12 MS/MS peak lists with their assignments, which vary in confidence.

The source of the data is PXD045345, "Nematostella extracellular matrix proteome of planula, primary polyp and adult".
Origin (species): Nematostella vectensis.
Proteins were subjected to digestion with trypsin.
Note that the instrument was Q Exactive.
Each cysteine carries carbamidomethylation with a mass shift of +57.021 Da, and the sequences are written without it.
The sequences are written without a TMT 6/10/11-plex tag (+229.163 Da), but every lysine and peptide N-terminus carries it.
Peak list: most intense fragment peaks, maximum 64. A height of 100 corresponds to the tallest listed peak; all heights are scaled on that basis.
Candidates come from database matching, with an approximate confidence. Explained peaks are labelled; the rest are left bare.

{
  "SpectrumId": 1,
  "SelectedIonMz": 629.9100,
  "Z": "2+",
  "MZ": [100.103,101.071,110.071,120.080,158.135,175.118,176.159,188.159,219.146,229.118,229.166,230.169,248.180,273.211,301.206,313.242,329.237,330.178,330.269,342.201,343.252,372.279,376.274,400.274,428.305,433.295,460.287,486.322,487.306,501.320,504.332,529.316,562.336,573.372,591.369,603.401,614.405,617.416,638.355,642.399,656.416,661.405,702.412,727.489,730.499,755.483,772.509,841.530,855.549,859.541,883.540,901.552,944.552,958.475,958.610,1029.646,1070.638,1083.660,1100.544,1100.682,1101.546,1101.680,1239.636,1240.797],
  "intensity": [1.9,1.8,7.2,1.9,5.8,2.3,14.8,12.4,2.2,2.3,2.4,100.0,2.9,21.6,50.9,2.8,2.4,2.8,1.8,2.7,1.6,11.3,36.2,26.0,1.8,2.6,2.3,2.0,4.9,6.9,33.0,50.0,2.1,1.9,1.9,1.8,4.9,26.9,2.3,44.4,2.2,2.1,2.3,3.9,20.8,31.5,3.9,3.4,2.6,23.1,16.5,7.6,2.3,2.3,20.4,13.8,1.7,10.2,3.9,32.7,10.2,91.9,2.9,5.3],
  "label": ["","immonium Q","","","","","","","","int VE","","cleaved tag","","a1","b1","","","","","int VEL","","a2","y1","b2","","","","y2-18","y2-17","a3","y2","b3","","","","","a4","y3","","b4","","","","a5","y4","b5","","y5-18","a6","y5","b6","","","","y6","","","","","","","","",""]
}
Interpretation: AVELLQK - very likely

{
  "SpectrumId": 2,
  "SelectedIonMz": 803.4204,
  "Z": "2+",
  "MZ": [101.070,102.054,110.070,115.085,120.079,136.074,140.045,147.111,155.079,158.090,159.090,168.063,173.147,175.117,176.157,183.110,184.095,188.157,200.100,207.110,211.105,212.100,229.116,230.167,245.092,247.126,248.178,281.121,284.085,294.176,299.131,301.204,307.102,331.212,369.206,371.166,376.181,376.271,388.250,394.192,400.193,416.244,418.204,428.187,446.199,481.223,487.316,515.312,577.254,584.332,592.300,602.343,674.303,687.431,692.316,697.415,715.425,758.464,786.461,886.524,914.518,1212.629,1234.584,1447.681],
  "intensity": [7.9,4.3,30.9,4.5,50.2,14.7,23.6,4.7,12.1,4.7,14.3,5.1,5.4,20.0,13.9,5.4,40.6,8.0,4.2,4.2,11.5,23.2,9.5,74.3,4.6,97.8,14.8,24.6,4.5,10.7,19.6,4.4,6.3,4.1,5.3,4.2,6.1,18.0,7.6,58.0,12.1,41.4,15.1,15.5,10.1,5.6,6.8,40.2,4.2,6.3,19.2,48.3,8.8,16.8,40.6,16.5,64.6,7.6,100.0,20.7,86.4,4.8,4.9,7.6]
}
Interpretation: no confident match

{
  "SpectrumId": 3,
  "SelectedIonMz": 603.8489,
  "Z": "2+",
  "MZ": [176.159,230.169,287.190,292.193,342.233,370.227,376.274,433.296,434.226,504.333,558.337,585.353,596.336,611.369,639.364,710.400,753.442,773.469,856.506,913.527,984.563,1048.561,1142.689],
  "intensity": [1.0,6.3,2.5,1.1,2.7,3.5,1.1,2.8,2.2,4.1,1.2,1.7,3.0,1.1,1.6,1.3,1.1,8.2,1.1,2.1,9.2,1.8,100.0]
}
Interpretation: not identified

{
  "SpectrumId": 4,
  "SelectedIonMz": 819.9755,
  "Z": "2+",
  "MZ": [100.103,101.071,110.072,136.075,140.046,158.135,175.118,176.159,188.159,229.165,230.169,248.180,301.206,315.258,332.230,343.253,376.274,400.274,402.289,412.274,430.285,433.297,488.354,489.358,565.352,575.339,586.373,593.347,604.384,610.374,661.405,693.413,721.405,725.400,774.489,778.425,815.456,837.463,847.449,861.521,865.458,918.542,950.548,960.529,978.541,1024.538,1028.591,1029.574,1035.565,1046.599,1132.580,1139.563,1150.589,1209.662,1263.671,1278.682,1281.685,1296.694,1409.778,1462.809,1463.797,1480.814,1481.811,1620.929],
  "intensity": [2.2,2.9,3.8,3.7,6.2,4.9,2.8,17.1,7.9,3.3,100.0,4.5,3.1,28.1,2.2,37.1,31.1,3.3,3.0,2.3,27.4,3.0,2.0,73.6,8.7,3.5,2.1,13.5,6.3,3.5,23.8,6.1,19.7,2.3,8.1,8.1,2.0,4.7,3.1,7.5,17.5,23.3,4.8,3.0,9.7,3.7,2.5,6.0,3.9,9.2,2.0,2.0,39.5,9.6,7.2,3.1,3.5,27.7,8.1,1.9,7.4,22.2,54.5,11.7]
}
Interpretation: no confident match

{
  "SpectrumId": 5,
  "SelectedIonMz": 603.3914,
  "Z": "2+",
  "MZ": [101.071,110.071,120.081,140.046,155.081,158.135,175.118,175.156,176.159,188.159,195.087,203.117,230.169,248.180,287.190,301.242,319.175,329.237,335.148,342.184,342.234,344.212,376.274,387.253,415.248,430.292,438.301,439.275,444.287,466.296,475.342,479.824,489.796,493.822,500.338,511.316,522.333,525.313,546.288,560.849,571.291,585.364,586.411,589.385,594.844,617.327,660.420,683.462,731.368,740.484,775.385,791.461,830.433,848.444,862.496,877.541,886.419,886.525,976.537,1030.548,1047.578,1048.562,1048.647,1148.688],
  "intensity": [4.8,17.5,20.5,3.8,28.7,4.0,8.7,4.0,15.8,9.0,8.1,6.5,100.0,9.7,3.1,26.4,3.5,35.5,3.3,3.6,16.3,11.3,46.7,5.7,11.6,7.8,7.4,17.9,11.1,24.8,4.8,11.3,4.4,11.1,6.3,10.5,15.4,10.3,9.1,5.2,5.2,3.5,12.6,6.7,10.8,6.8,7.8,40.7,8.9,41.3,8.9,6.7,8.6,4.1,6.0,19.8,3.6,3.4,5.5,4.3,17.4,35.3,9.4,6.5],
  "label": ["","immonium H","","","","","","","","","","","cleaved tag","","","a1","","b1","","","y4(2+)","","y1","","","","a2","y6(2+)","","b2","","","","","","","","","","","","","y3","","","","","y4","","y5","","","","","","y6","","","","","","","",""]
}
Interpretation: VHGPPIK - toss-up

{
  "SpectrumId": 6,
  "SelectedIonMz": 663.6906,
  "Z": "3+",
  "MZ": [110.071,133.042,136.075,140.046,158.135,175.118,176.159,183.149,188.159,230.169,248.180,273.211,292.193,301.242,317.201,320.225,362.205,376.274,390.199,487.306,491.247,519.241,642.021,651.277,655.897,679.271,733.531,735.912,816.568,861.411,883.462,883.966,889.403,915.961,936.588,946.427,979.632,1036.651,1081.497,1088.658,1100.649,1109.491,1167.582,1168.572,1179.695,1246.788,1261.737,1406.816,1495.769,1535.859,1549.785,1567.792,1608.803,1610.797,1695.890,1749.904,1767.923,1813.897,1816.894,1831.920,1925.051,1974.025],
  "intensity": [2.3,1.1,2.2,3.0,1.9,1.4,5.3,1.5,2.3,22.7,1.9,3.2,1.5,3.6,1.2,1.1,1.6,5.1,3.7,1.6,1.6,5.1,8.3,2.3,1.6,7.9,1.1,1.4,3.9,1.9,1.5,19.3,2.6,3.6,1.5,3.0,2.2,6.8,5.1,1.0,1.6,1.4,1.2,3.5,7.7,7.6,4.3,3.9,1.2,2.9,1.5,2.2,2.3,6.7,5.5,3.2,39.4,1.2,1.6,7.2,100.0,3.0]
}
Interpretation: unassigned

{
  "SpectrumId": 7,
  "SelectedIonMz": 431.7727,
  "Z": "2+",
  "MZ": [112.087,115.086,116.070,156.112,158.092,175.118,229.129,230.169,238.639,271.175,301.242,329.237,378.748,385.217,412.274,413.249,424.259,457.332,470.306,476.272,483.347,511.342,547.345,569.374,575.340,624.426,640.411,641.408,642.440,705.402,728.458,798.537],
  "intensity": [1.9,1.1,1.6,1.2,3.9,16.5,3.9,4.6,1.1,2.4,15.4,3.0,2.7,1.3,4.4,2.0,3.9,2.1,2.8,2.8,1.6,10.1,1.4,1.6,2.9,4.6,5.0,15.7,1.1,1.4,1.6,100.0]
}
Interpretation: no confident match

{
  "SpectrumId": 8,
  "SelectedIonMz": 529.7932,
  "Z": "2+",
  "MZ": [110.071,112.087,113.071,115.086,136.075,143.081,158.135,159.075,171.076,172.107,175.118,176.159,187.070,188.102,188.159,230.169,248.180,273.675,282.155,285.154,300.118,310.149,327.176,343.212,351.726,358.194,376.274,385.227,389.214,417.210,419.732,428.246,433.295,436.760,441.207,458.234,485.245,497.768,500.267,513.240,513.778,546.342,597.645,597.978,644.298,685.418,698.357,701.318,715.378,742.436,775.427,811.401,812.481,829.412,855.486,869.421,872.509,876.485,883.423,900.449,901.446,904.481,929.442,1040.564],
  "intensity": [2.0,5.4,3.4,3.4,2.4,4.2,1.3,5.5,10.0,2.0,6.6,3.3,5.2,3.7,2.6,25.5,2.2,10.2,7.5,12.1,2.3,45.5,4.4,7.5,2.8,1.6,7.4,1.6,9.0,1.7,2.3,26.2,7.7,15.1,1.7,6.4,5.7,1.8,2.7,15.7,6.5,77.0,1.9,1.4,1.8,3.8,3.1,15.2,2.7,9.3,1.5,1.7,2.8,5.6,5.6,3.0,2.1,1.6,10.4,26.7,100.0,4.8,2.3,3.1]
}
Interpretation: not identified

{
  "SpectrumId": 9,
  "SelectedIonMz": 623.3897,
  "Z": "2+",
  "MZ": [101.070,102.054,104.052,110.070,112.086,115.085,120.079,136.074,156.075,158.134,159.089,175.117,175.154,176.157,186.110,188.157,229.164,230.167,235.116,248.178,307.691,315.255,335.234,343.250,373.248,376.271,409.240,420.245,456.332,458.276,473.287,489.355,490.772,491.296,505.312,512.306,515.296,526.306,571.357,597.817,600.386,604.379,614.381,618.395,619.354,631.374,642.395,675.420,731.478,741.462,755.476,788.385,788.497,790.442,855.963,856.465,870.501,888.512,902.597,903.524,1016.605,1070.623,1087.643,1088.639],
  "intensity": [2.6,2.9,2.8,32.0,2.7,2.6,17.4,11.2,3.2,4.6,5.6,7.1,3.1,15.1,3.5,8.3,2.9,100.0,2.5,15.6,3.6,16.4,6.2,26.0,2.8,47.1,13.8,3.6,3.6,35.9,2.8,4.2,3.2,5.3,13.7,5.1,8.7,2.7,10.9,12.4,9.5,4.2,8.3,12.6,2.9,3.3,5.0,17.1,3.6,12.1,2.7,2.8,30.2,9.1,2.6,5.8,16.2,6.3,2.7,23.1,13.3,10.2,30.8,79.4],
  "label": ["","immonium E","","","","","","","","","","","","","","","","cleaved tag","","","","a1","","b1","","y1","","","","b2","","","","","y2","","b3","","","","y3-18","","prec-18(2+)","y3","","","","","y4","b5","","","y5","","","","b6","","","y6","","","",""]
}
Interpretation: LDGLLEK - very likely

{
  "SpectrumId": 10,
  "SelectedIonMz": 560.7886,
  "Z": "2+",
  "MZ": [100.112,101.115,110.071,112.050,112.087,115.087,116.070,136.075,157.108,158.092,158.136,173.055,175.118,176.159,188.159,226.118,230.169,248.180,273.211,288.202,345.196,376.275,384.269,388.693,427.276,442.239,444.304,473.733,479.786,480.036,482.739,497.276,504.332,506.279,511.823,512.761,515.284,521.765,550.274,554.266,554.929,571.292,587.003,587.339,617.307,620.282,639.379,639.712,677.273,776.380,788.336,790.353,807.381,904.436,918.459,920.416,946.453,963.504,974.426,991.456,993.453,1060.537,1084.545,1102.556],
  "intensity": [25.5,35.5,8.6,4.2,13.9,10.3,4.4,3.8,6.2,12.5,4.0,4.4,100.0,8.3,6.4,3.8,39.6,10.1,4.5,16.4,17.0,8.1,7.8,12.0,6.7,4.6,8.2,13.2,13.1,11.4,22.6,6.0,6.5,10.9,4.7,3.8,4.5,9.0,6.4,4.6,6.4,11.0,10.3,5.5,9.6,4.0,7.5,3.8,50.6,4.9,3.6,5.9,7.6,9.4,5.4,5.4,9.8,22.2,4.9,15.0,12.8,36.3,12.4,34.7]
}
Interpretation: no peptide assigned

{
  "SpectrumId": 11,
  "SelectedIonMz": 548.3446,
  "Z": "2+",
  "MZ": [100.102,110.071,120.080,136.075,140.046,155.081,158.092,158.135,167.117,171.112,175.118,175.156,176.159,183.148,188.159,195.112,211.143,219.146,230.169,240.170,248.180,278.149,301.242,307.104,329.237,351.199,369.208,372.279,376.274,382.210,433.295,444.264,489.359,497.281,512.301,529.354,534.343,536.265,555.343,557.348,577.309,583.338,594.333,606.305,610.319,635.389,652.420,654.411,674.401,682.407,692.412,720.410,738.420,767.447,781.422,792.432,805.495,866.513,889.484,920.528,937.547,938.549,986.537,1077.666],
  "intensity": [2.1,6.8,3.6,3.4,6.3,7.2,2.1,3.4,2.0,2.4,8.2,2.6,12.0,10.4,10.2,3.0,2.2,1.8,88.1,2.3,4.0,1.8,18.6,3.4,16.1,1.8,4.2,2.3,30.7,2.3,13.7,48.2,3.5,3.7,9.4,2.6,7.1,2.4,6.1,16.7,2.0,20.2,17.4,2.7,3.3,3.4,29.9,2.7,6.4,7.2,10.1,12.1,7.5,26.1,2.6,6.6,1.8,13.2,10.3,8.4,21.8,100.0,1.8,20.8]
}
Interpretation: unassigned

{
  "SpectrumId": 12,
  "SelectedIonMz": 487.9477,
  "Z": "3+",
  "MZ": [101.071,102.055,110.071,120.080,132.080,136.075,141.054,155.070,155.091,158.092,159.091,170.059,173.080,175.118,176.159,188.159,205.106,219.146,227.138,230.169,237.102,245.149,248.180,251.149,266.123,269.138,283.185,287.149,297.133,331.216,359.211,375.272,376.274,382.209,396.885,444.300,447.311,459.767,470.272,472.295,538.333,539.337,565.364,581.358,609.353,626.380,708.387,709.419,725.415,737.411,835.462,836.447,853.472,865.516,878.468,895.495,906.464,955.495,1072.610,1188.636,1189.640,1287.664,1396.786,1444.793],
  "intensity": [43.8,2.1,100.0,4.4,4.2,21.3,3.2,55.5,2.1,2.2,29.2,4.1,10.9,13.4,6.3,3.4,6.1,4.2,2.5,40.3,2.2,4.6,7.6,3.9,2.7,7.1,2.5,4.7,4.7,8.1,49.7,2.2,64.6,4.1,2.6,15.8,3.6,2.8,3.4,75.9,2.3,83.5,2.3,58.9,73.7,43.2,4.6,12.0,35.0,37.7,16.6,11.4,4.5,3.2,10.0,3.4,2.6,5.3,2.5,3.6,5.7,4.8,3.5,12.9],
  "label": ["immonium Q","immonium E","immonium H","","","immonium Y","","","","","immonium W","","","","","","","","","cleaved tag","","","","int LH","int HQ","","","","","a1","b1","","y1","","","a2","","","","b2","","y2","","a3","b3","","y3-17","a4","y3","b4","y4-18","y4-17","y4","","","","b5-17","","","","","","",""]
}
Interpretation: ELHQWYK - very likely